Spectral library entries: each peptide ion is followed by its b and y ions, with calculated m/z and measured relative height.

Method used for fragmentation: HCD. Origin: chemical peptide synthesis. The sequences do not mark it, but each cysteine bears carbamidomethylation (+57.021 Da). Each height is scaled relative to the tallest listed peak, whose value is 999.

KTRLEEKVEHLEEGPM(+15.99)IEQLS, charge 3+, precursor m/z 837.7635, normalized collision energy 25
219.134 : 333 y2
347.193 : 133 y3
625.846 : 67 b10++
682.388 : 133 b11++
746.910 : 200 b12++
811.431 : 333 b13++
839.942 : 266 b14++
888.468 : 67 b15++
961.986 : 999 b16++
1018.528 : 599 b17++
1083.049 : 799 b18++
1147.078 : 666 b19++

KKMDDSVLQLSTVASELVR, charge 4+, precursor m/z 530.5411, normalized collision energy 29
129.102 : 182 b2++
175.119 : 200 y1
274.187 : 109 y2
302.177 : 91 y5++
337.695 : 54 y6++
349.183 : 36 b9+++
387.271 : 291 y3
402.700 : 91 b7++
415.888 : 18 b11+++
459.242 : 127 b8++
503.265 : 54 b4
516.314 : 272 y4
523.271 : 418 b9++
579.813 : 272 b10++
603.346 : 781 y5
618.292 : 36 b5
623.329 : 164 b11++
664.354 : 36 y18+++
673.853 : 218 b12++
674.383 : 999 y6
723.387 : 127 b13++
758.906 : 36 b14++
773.452 : 200 y7
804.392 : 109 b7
874.499 : 127 y8
917.476 : 54 b8
961.531 : 54 y9
1045.535 : 36 b9

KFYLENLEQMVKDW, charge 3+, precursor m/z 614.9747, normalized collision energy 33
205.097 : 254 y1
276.171 : 119 b2
320.124 : 298 y2
339.668 : 60 y5++
398.205 : 60 b6++
403.697 : 30 y6++
439.234 : 194 b3
448.219 : 999 y3
454.747 : 60 b7++
468.218 : 30 y7++
519.269 : 30 b8++
547.287 : 596 y4
552.318 : 343 b4
583.298 : 30 b9++
678.328 : 403 y5
681.361 : 313 b5
795.404 : 671 b6
806.387 : 298 y6
819.913 : 45 b13++
908.488 : 373 b7
935.429 : 104 y7
1037.530 : 134 b8
1165.589 : 75 b9

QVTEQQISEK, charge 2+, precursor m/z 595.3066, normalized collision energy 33
147.113 : 390 y1
228.134 : 170 b2
276.155 : 110 y2
363.187 : 669 y3
476.271 : 310 y4
604.330 : 230 y5
732.389 : 370 y6
861.431 : 270 y7
962.479 : 999 y8
1061.547 : 90 y9

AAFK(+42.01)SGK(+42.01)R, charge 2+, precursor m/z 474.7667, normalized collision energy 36
143.081 : 100 b2
175.119 : 240 y1
290.150 : 30 b3
330.195 : 80 y5++
345.224 : 40 y2
402.246 : 180 y3
403.730 : 50 y6++
489.278 : 999 y4
659.383 : 480 y5
806.452 : 310 y6
877.489 : 30 y7

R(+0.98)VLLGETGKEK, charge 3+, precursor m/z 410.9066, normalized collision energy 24
147.113 : 40 y1
257.161 : 30 b2
276.155 : 20 y2
281.663 : 100 y5++
370.245 : 20 b3
374.695 : 280 y7++
404.250 : 10 y3
431.237 : 609 y8++
461.272 : 90 y4
487.779 : 999 y9++
537.314 : 160 y10++
562.320 : 140 y5
691.362 : 30 y6
748.384 : 350 y7
861.468 : 70 y8

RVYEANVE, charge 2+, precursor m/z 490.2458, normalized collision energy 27
148.060 : 310 y1
247.129 : 150 y2
256.177 : 20 b2
310.164 : 60 b5++
367.185 : 40 b6++
416.719 : 50 b7++
419.240 : 50 b3
548.283 : 210 b4
619.320 : 180 b5
733.363 : 999 b6
832.431 : 310 b7

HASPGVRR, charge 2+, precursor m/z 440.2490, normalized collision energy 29
175.119 : 699 y1
209.103 : 999 b2
292.685 : 50 y5++
296.135 : 230 b3
336.201 : 90 y6++
353.193 : 10 b7++
371.720 : 100 y7++
487.310 : 20 y4
549.278 : 10 b6
584.363 : 380 y5
671.395 : 549 y6
705.379 : 190 b7
742.432 : 280 y7

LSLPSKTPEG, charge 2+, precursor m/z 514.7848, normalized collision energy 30
201.123 : 240 b2
302.135 : 160 y3
314.207 : 10 b3
358.185 : 749 y7++
403.182 : 80 y4
414.727 : 200 y8++
531.277 : 40 y5
618.309 : 100 y6
715.362 : 999 y7
727.435 : 30 b7
828.446 : 70 y8
915.478 : 50 y9

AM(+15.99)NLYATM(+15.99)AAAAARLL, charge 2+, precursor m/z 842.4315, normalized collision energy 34
132.102 : 10 y1
219.080 : 769 b2
245.186 : 20 y2
333.123 : 999 b3
401.287 : 100 y3
446.207 : 310 b4
472.324 : 170 y4
543.361 : 200 y5
609.270 : 40 b5
614.398 : 270 y6
680.307 : 20 b6
685.436 : 240 y7
756.473 : 270 y8
903.508 : 110 y9
1004.556 : 200 y10
1075.593 : 300 y11
1238.656 : 260 y12
1351.740 : 40 y13
1465.783 : 50 y14

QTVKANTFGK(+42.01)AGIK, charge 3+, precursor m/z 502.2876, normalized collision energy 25
147.113 : 50 y1
230.114 : 30 b2
260.197 : 10 y2
279.684 : 20 y5++
308.195 : 60 y6++
317.218 : 40 y3
372.206 : 10 b7++
381.729 : 120 y7++
388.255 : 90 y4
432.253 : 40 y8++
558.361 : 70 y5
588.840 : 60 y11++
594.822 : 10 b11++
615.382 : 999 y6
638.375 : 170 y12++
679.875 : 20 b13++
688.898 : 130 y13++
743.405 : 40 b7
762.451 : 210 y7
863.499 : 40 y8
947.495 : 30 b9
1048.579 : 20 y10

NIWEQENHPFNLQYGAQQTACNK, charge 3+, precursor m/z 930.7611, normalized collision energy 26
147.113 : 55 y1
228.134 : 370 b2
261.156 : 37 y2
414.214 : 92 b3
421.186 : 92 y3
492.223 : 92 y4
543.256 : 55 b4
570.759 : 55 y10++
593.271 : 222 y5
705.315 : 92 b11++
721.330 : 92 y6
761.857 : 55 b12++
849.388 : 222 y7
870.412 : 55 y15++
920.425 : 74 y8
977.447 : 611 y9
995.963 : 55 y17++
1051.459 : 55 b8
1124.514 : 222 y19++
1140.510 : 500 y10
1189.035 : 407 y20++
1268.569 : 92 y11
1282.075 : 999 y21++
1295.580 : 55 b10
1522.707 : 74 b12
1739.817 : 55 y15

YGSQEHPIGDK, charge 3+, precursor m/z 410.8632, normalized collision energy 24
147.113 : 50 y1
221.092 : 120 b2
265.153 : 90 y5++
319.161 : 50 y3
333.682 : 10 y6++
351.646 : 20 b6++
398.203 : 40 y7++
432.245 : 20 y4
462.233 : 30 y8++
505.749 : 360 y9++
529.298 : 170 y5
534.259 : 999 y10++
542.738 : 30 b10++
666.357 : 50 y6
702.284 : 20 b6
795.400 : 40 y7